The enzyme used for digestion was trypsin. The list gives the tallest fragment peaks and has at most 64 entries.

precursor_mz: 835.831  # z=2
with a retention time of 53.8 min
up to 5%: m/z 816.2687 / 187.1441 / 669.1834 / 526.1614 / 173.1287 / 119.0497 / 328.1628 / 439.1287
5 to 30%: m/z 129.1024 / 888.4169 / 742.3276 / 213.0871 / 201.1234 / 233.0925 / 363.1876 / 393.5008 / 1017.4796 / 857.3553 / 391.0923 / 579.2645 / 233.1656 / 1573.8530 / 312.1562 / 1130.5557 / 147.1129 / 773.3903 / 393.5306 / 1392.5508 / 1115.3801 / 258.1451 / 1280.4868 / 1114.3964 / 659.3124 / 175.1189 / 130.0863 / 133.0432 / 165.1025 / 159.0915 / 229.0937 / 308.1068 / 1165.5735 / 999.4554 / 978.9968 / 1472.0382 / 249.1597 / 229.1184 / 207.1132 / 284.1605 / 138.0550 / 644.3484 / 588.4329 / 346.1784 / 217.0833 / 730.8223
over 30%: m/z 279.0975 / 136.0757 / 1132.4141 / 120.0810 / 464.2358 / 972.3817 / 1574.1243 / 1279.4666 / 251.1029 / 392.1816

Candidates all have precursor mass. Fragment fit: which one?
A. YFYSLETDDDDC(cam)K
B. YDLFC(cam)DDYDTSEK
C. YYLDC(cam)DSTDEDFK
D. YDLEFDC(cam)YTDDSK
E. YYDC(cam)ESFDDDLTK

Choice B, YDLFC(cam)DDYDTSEK.

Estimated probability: 99%
Fragment matches:
120.0810: Imm-F
129.1024: y1-H2O
130.0863: y1-NH3
133.0432: Imm-C(cam)
136.0757: Imm-Y
147.1129: y1
201.1234: internal-DL-CO
217.0833: internal-DT
229.1184: internal-DL
251.1029: a2
258.1451: y2-H2O
279.0975: b2
308.1068: internal-FC(cam)
363.1876: y3
391.0923: internal-C(cam)DD
392.1816: b3
464.2358: y4
579.2645: y5
742.3276: y6
857.3553: y7
972.3817: y8
1114.3964: y9-H2O
1115.3801: y9-NH3
1132.4141: y9
1279.4666: y10
1392.5508: y11